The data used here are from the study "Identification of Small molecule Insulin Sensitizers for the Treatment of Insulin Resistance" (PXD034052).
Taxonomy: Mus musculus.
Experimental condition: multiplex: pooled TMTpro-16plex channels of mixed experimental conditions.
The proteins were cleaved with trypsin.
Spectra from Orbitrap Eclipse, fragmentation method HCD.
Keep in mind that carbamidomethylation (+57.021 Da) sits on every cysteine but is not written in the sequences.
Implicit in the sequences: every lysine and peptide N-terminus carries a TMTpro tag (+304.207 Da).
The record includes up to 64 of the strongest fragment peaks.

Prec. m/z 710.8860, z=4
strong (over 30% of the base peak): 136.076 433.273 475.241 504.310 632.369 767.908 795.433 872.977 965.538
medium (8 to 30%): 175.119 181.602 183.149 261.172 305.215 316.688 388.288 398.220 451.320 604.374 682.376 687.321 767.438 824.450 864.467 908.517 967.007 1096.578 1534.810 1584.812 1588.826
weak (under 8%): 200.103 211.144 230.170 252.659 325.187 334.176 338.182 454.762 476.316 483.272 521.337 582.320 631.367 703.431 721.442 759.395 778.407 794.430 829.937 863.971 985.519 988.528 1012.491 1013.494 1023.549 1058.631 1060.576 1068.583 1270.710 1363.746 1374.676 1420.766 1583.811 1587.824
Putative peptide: QAQYLGMPINGPFKPDHYR - almost certain, 99%
PTMs: only the fixed ones
Mass error: +2.1 ppm
Matched intensity: 78%
Bond coverage: 15 of 18
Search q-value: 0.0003
Precursor neutral mass: 2839.515 Da
Residues whose order the peaks leave open: P12-K14, P15-D16
Fragment assignments: y(1) (175.119), y(2) (338.182), y(3) (475.241), y(5) (687.321), y(8) (1363.746), y(8)++ (682.376), y(10) (1534.810), y(10)++ (767.908), y(11)++ (824.450), y(12)++ (872.977), y(12)+++ (582.320), y(14)++ (967.007), y(15)++ (1023.549), b(1) (433.273), b(2) (504.310), b(3) (632.369), b(4) (795.433), b(5) (908.517), b(6) (965.538), b(7) (1096.578), b(10) (1420.766), y(10)-NH3++ (759.395), y(12)-H2O++ (863.971), y(12)-NH3++ (864.467), b(4)-NH3 (778.407), a(2) (476.316), a(3) (604.374), a(4) (767.438), a(7) (1068.583), int PI-CO (183.149), int AQ (200.103), int PI (211.144), int PIN (325.187), int YLG (334.176), Imm-Y (136.076), cleaved tag (305.215)